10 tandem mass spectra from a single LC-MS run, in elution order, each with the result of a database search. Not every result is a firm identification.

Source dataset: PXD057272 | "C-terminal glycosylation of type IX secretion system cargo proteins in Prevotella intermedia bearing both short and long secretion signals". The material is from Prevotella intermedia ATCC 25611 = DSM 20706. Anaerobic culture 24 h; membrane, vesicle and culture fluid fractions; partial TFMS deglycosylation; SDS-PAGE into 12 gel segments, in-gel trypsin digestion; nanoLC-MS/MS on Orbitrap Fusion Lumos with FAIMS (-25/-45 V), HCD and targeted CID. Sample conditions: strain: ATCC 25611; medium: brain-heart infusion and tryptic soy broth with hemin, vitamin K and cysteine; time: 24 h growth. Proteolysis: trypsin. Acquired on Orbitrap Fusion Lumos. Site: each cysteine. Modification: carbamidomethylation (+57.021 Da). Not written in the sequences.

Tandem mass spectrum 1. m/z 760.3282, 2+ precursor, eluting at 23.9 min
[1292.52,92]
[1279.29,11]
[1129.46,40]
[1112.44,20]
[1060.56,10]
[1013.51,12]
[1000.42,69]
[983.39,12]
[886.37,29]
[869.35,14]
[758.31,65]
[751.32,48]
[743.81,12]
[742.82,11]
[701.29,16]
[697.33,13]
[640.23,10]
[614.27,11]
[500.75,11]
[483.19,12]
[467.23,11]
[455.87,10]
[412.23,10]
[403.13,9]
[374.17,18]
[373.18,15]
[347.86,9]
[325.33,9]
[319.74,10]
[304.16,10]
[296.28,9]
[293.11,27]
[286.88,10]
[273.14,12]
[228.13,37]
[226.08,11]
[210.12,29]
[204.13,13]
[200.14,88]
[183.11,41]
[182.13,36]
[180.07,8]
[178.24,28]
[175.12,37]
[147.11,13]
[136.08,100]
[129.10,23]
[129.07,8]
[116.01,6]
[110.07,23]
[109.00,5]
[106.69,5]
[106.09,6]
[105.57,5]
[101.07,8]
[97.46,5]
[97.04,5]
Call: QVYENQGAM(diox)YER
Probability correct: 0.90
Fragment annotation: {"175.12": "y1+", "304.16": "y2+", "467.23": "y3+", "701.29": "y5+", "758.31": "y6+", "886.37": "y7+", "1000.42": "y8+", "1129.46": "y9+", "1292.52": "y10+", "228.13": "b2+", "869.35": "y7-NH3+", "983.39": "y8-NH3+", "1112.44": "y9-NH3+", "210.12": "b2-H2O+", "373.18": "b3-H2O+", "374.17": "b3-NH3+", "101.07": "a1+", "200.14": "a2+", "751.32": "precursor-H2O++", "129.07": "internal GA", "293.11": "internal YE", "136.08": "immonium Y"}

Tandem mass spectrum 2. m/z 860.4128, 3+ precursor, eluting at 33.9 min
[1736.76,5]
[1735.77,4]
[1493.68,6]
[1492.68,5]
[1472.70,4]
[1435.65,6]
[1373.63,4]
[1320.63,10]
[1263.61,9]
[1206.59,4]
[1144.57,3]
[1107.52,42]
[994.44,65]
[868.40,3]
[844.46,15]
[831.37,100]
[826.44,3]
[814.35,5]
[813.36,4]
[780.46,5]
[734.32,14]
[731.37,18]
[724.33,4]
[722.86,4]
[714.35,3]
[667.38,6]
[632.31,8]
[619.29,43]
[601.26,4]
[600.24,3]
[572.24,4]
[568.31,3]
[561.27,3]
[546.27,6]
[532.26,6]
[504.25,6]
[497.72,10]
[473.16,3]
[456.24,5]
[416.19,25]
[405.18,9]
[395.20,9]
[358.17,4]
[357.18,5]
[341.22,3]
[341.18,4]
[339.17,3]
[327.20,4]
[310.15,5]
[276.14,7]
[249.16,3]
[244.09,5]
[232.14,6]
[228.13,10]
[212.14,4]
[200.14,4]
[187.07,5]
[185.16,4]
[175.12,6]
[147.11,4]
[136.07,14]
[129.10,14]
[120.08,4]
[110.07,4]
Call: M(ox)KEVGAVIGGEGN(deam)GGVIYPDSHYGR
Probability correct: 0.98
Fragment annotation: {"175.12": "y1+", "232.14": "y2+", "395.20": "y3+", "532.26": "y4+", "619.29": "y5+", "310.15": "y5++", "734.32": "y6+", "831.37": "y7+", "416.19": "y7++", "994.44": "y8+", "497.72": "y8++", "1107.52": "y9+", "1206.59": "y10+", "1263.61": "y11+", "1320.63": "y12+", "1435.65": "y13+", "1492.68": "y14+", "1735.77": "y17+", "276.14": "b2+", "405.18": "b3+", "504.25": "b4+", "561.27": "b5+", "632.31": "b6+", "731.37": "b7+", "844.46": "b8+", "1144.57": "b12+", "1373.63": "b15+", "1472.70": "b16+", "813.36": "y7-H2O+", "814.35": "y7-NH3+", "212.14": "b2-CH4SO+", "341.18": "b3-CH4SO+", "568.31": "b6-CH4SO+", "667.38": "b7-CH4SO+", "714.35": "b7-NH3+", "780.46": "b8-CH4SO+", "826.44": "b8-H2O+", "187.07": "internal GE", "228.13": "internal VGA", "244.09": "internal GGE", "327.20": "internal VGAV", "341.22": "internal GAVI", "357.18": "internal EVGA", "600.24": "internal PDSHY", "110.07": "immonium H", "136.07": "immonium Y", "1493.68": "y14+ iso1", "1736.76": "y17+ iso1"}

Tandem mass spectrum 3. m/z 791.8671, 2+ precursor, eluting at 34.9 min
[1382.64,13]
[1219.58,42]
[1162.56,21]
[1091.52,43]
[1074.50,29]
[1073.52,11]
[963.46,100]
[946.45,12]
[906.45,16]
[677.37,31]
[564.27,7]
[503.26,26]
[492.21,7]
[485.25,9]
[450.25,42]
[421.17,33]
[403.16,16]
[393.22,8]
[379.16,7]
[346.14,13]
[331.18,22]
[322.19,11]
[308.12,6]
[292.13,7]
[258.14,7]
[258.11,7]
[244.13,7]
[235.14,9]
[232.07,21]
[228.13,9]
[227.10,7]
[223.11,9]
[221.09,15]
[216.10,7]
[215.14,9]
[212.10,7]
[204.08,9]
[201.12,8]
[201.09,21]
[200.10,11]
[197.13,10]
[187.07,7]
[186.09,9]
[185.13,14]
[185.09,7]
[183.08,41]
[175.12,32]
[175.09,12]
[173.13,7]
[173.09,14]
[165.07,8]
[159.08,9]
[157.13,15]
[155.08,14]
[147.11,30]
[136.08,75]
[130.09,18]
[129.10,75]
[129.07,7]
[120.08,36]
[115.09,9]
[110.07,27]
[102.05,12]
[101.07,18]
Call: (ac)-ASYGAQGNDNIGAFR
Probability correct: 0.75
Fragment annotation: {"175.12": "y1+", "322.19": "y2+", "393.22": "y3+", "450.25": "y4+", "677.37": "y6+", "906.45": "y8+", "963.46": "y9+", "1091.52": "y10+", "1162.56": "y11+", "1219.58": "y12+", "1382.64": "y13+", "201.09": "b2+", "421.17": "b4+", "492.21": "b5+", "946.45": "y9-NH3+", "1073.52": "y10-H2O+", "1074.50": "y10-NH3+", "183.08": "b2-H2O+", "346.14": "b3-H2O+", "403.16": "b4-H2O+", "173.09": "a2+", "129.07": "internal GA", "186.09": "internal QG", "200.10": "internal AQ", "221.09": "internal YG", "228.13": "internal NI", "292.13": "internal YGA", "308.12": "internal SYG", "379.16": "internal SYGA", "101.07": "immonium Q", "120.08": "immonium F", "136.08": "immonium Y"}

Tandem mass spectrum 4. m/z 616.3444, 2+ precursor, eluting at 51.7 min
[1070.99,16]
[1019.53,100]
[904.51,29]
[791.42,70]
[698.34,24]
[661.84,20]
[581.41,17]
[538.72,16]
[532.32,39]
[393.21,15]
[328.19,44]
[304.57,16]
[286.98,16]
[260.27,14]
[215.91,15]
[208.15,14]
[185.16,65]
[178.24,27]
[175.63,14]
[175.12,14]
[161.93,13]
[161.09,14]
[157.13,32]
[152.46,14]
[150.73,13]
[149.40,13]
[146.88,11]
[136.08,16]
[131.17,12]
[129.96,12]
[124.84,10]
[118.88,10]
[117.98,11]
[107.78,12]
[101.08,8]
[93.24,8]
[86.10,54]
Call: LVDLGW(ox)PLFR
Probability correct: 0.75
Fragment annotation: {"175.12": "y1+", "532.32": "y4+", "791.42": "y6+", "904.51": "y7+", "1019.53": "y8+", "328.19": "b3+", "185.16": "a2+", "86.10": "immonium L/I"}

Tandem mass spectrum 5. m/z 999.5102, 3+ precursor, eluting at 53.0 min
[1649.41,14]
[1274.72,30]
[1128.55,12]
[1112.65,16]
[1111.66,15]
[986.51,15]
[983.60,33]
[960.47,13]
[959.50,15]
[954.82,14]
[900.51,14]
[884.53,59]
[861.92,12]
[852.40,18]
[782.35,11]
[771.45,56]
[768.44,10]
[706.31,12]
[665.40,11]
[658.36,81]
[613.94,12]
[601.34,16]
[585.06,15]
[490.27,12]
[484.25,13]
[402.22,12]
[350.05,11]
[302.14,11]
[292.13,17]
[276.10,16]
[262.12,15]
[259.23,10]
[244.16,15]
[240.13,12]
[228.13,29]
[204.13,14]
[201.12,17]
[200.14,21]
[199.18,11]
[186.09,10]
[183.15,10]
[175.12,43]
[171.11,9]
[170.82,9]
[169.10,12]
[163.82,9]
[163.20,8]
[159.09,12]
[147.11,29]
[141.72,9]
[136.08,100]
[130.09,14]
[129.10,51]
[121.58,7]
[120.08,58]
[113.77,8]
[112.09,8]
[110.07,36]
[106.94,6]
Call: EKICEQVM(ox)QAFGGNIYQVIIGGAALNR isolated at M+1
Probability correct: 0.90
Fragment annotation: {"175.12": "y1+", "601.34": "y6+", "658.36": "y7+", "771.45": "y8+", "884.53": "y9+", "983.60": "y10+", "1111.66": "y11+", "1274.72": "y12+", "240.13": "b2-H2O+", "852.40": "b15-H2O++", "171.11": "internal IG", "186.09": "internal GGA", "200.14": "internal QV-CO", "228.13": "internal QV", "262.12": "internal FGG", "276.10": "internal M(ox)Q", "292.13": "internal YQ", "402.22": "internal KIC", "112.09": "immonium R-NH3", "120.08": "immonium F", "136.08": "immonium Y"}

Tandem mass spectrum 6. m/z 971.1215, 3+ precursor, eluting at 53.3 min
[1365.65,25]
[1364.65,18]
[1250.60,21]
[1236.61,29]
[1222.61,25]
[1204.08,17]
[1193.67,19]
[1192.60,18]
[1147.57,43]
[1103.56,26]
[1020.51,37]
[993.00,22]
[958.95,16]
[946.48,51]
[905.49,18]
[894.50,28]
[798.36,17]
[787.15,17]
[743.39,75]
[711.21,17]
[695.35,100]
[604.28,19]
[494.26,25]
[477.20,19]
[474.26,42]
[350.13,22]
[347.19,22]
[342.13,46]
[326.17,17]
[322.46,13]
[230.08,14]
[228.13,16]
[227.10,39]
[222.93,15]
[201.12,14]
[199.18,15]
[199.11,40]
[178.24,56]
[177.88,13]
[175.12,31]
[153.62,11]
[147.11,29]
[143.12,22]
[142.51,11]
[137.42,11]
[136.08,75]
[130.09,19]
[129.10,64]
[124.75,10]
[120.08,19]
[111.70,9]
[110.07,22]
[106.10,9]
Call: FRLYDPLDTENYM(ox)ASNDLLEFAEK isolated at M+1
Probability correct: 0.90
Fragment annotation: {"147.11": "y1+", "347.19": "y3+", "494.26": "y4+", "1236.61": "y11+", "695.35": "b5+", "905.49": "b7+", "1020.51": "b8+", "1250.60": "b10+", "1364.65": "b11+", "129.10": "y1-H2O+", "130.09": "y1-NH3+", "946.48": "y8-H2O+", "1147.57": "y10-H2O+", "1365.65": "y12-H2O+", "1103.56": "b9-H2O+", "1222.61": "a10+", "326.17": "internal DPL", "477.20": "internal EFAE", "120.08": "immonium F", "136.08": "immonium Y"}

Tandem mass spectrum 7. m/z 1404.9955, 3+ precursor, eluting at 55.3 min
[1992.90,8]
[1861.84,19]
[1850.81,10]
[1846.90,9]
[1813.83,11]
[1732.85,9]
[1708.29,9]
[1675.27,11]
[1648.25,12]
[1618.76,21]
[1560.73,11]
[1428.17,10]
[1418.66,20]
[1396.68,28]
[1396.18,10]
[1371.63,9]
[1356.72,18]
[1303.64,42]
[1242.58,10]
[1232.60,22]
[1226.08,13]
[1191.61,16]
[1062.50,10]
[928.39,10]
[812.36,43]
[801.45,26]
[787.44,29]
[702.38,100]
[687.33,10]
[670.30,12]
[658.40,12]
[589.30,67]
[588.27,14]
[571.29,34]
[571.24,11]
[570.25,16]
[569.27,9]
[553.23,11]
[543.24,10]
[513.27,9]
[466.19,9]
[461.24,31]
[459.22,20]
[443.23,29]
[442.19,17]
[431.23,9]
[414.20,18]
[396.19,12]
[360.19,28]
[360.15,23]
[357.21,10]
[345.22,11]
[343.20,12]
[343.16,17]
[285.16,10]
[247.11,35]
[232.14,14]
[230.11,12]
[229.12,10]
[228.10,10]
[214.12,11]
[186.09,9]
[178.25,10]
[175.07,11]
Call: SSANVEVLTQDVDIAADEAQKLTFTFSKM(ox)EDGGEYCVK isolated at M+1
Probability correct: 0.60
Fragment annotation: {"569.27": "y4+", "812.36": "y7+", "1242.58": "y21++", "175.07": "b2+", "360.15": "b4+", "459.22": "b5+", "588.27": "b6+", "687.33": "b7+", "1418.66": "y25-H2O++", "228.10": "b3-H2O+", "442.19": "b5-NH3+", "570.25": "b6-H2O+", "571.24": "b6-NH3+", "670.30": "b7-NH3+", "1813.83": "b34-NH3++", "431.23": "a5+", "285.16": "internal ANV", "343.16": "internal NVE", "343.20": "internal LTQ", "396.19": "internal FTF", "414.20": "internal ANVE"}

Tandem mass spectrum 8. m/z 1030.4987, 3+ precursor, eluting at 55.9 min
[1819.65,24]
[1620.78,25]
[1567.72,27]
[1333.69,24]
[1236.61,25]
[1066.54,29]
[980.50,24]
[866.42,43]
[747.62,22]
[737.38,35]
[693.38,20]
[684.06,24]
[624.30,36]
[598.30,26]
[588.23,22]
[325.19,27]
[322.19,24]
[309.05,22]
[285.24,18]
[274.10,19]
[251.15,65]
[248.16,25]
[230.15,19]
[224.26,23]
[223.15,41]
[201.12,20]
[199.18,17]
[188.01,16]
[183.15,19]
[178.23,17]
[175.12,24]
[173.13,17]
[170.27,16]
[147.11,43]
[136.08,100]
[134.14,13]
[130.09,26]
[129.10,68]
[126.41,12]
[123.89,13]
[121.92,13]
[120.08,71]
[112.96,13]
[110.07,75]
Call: HLAEFKFDEEYNLGDTITVELFNDTK isolated at M+1
Probability correct: 0.90
Fragment annotation: {"147.11": "y1+", "248.16": "y2+", "624.30": "y5+", "737.38": "y6+", "866.42": "y7+", "1066.54": "y9+", "251.15": "b2+", "322.19": "b3+", "598.30": "b5+", "129.10": "y1-H2O+", "130.09": "y1-NH3+", "230.15": "y2-H2O+", "223.15": "a2+", "173.13": "internal TV-CO", "201.12": "internal TV", "274.10": "internal GDT", "110.07": "immonium H", "120.08": "immonium F", "136.08": "immonium Y"}

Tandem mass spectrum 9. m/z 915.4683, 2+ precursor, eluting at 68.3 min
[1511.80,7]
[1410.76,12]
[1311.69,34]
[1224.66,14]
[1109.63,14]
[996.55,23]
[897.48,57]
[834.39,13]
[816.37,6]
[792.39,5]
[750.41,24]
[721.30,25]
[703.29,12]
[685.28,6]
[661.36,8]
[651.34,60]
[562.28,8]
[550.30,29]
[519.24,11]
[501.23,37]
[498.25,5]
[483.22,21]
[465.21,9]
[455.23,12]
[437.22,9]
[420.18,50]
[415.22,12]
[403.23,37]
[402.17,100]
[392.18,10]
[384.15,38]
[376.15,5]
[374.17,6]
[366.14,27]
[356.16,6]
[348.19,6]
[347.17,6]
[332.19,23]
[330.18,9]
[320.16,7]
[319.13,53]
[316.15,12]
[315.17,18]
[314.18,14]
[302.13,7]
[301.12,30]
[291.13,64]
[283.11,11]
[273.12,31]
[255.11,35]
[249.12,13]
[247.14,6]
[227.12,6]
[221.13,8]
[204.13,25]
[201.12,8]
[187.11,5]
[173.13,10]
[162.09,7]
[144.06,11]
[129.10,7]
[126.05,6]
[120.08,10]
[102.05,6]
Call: (ac)-EFTVSDLVFVTFAQGK
Probability correct: 0.90
Fragment annotation: {"204.13": "y2+", "332.19": "y3+", "403.23": "y4+", "550.30": "y5+", "651.34": "y6+", "750.41": "y7+", "897.48": "y8+", "996.55": "y9+", "1109.63": "y10+", "1224.66": "y11+", "1311.69": "y12+", "1410.76": "y13+", "1511.80": "y14+", "319.13": "b2+", "420.18": "b3+", "519.24": "b4+", "721.30": "b6+", "834.39": "b7+", "129.10": "y1-H2O+", "187.11": "y2-NH3+", "314.18": "y3-H2O+", "315.17": "y3-NH3+", "301.12": "b2-H2O+", "402.17": "b3-H2O+", "501.23": "b4-H2O+", "703.29": "b6-H2O+", "816.37": "b7-H2O+", "144.06": "a1+", "291.13": "a2+", "392.18": "a3+", "173.13": "internal TV-CO", "201.12": "internal TV", "221.13": "internal FT-CO", "247.14": "internal VF", "249.12": "internal FT", "302.13": "internal VSD", "316.15": "internal SDL", "320.16": "internal TFA", "330.18": "internal FTV-H2O", "347.17": "internal FAQ", "348.19": "internal FTV", "415.22": "internal VSDL", "102.05": "immonium E", "120.08": "immonium F"}

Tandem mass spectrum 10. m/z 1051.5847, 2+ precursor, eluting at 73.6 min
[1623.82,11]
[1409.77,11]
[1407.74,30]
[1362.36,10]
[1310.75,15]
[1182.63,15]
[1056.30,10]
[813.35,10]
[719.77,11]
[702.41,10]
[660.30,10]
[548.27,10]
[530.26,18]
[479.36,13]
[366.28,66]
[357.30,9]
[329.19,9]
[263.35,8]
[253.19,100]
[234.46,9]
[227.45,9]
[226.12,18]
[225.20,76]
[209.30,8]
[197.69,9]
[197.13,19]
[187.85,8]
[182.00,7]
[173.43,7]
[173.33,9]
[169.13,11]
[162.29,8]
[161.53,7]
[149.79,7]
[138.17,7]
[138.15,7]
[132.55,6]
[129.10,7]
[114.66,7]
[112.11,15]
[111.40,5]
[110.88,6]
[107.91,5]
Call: (+26)-LILLSEPQFWFNLNTLK
Probability correct: 0.40
Fragment annotation: {"702.41": "y6+", "1182.63": "y9+", "1407.74": "y11+", "1623.82": "y13+", "253.19": "b2+", "366.28": "b3+", "479.36": "b4+", "129.10": "y1-H2O+", "112.11": "a1+", "225.20": "a2+", "226.12": "internal PQ"}